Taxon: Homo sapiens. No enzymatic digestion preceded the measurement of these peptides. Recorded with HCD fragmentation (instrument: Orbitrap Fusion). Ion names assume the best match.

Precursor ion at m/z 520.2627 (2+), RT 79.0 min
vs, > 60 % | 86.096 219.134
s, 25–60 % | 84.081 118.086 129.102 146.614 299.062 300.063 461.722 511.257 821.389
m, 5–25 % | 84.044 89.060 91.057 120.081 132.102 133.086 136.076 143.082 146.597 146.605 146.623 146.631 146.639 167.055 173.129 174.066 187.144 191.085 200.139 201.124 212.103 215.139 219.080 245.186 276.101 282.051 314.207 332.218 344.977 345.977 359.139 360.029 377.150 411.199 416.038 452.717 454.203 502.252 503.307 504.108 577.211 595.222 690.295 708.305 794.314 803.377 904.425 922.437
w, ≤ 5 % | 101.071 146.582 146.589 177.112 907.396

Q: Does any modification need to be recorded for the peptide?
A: Yes. Present: oxidation on M3.

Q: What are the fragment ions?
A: 118.086 = y1 +V; 219.134 = y2 +T; 332.218 = y3 +L; 219.080 = b2 +SM; 595.222 = b5 +M(ox)QT; 708.305 = b6 +L; 821.389 = b7 +L; 922.437 = b8 +T; 201.124 = y2-H2O; 314.207 = y3-H2O; 577.211 = b5-H2O; 690.295 = b6-H2O; 803.377 = b7-H2O; 904.425 = b8-H2O; 191.085 = a2; 511.257 = parent-H2O++; 187.144 = internal-TL-CO; 215.139 = internal-TL; 276.101 = internal-M(ox)Q; 359.139 = internal-M(ox)QT-H2O; 377.150 = internal-M(ox)QT; 84.044 = Q-NH3 immonium; 86.096 = L/I immonium; 101.071 = Q immonium

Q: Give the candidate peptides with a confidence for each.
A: SMM(ox)QTLLTV
Probability: 0.95